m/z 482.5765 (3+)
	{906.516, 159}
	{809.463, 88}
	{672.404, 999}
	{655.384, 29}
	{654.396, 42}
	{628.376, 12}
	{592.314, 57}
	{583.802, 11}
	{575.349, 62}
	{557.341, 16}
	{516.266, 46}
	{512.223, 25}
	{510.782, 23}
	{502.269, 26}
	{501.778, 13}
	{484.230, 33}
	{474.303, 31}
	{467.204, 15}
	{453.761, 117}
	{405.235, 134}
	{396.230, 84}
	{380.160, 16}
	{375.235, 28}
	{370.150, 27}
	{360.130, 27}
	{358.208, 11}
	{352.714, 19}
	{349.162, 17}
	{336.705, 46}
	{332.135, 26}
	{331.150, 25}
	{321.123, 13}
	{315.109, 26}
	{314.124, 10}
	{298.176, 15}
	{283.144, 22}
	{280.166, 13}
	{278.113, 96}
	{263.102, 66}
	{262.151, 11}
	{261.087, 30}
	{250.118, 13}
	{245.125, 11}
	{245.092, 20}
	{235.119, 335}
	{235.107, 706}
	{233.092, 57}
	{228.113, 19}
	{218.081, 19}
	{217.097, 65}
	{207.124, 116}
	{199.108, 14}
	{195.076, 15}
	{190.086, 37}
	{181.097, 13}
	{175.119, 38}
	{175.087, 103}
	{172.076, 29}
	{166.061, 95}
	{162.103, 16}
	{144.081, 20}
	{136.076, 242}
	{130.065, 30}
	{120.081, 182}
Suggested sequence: DFYNPHPTVLSR
Reliability: very strong
PTMs: none
Precursor mass error: -1.5 ppm
Matched intensity: 81%
Cleavages seen: 10 of 11
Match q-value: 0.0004
Observed mass: 1444.708 Da
Stretches of unproven order: D1-F2
Annotation: 175.119 y1, 262.151 y2, 375.235 y3, 474.303 y4, 575.349 y5, 672.404 y6, 336.705 y6^2, 809.463 y7, 405.235 y7^2, 906.516 y8, 453.761 y8^2, 510.782 y9^2, 592.314 y10^2, 263.102 b2, 245.125 y2-17, 358.208 y3-17, 557.341 y5-18, 654.396 y6-18, 396.230 y7-18^2, 501.778 y9-18^2, 502.269 y9-17^2, 583.802 y10-17^2, 245.092 b2-18, 235.107 a2, 181.097 internal PT-18, 199.108 internal PT, 207.124 internal PH-28, 235.119 internal PH, 250.118 internal YN-28, 278.113 internal YN, 280.166 internal PTV-18, 298.176 internal PTV, 349.162 internal NPH, 512.223 internal YNPH, 120.081 F immonium, 136.076 Y immonium

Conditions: Digested with trypsin. The measurements were made on Orbitrap Fusion.